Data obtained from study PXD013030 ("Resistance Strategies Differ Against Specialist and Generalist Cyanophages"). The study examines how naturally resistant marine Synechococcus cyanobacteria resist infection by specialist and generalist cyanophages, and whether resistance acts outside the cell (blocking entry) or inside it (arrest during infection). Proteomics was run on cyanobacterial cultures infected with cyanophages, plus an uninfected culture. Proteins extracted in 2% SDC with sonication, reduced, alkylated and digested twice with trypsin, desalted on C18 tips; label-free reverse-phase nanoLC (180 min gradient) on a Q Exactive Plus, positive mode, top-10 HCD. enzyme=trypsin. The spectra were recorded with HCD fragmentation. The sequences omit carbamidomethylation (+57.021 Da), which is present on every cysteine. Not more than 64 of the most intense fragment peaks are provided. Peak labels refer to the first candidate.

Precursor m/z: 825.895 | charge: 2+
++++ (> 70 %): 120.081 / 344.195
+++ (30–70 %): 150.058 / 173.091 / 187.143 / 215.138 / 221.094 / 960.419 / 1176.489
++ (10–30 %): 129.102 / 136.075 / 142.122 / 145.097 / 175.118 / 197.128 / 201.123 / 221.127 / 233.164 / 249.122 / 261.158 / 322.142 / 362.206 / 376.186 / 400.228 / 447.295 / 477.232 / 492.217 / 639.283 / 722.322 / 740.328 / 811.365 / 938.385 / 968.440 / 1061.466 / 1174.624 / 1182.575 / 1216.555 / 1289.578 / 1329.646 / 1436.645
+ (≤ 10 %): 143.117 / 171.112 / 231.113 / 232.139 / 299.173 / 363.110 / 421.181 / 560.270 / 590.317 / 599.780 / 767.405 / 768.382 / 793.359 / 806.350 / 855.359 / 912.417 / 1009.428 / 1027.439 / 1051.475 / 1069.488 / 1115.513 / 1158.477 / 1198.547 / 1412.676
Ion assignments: 120.081: immonium F, 145.097: internal TA-28, 150.058: y1, 173.091: internal TA, 187.143: a2, 197.128: b2-18, 215.138: b2, 221.094: y2, 221.127: internal TF-28, 231.113: internal TF-18, 233.164: internal FL-28, 249.122: internal TF, 261.158: internal FL, 322.142: y3, 344.195: b3-18, 362.206: b3, 376.186: internal FLD, 421.181: internal PGHE, 477.232: internal TFLD, 492.217: internal PGHEA, 590.317: b5, 639.283: internal PGHEAF, 806.350: y7, 960.419: y9, 1061.466: y10, 1158.477: y11-18, 1176.489: y11, 1182.575: b11, 1289.578: y12, 1329.646: b12, 1412.676: b13-18, 1436.645: y13
Proposed peptide: ITFLDTPGHEAFTAM
Estimated confidence: 0.70
Alternative assignments: LTFLDTPGHEAFTAM 0.25
The sequence fits with Ile and with Leu.
Neutral mass: 1649.775 Da